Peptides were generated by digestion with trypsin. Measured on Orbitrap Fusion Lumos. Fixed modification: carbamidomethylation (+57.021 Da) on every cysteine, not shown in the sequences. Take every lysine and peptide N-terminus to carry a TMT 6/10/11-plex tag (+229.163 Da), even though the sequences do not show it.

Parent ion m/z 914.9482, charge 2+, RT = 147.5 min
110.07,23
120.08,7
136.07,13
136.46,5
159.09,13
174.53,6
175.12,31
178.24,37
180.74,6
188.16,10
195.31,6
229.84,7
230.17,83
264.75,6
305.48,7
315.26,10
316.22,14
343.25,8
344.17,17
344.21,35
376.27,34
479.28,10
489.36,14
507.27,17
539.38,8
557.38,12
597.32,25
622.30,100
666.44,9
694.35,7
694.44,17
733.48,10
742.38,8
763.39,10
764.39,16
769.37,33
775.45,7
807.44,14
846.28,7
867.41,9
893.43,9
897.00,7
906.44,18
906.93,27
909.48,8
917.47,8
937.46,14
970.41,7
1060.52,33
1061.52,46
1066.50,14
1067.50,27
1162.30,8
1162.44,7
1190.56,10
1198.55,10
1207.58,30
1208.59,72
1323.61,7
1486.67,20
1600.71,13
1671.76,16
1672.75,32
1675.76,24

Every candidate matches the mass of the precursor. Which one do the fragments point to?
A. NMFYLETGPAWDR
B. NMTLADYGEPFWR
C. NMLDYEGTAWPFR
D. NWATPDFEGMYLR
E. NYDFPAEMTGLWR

Choice E (NYDFPAEMTGLWR). How many b and y ions match? 3 for A, 2 for B, 2 for C, 4 for D and 10 for E.

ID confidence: 0.99
Marked peaks: 120.08: immonium F, 136.07: immonium Y, 159.09: immonium W, 175.12: y1, 230.17: intact tag, 316.22: a1, 344.17: y2-NH3, 344.21: b1, 479.28: a2, 507.27: b2, 622.30: b3, 763.39: y6, 769.37: b4, 906.44: precursor-NH3++, 906.93: precursor-NH3++ M+1, 937.46: b6, 1060.52: y9, 1066.50: b7, 1190.56: y10-NH3, 1207.58: y10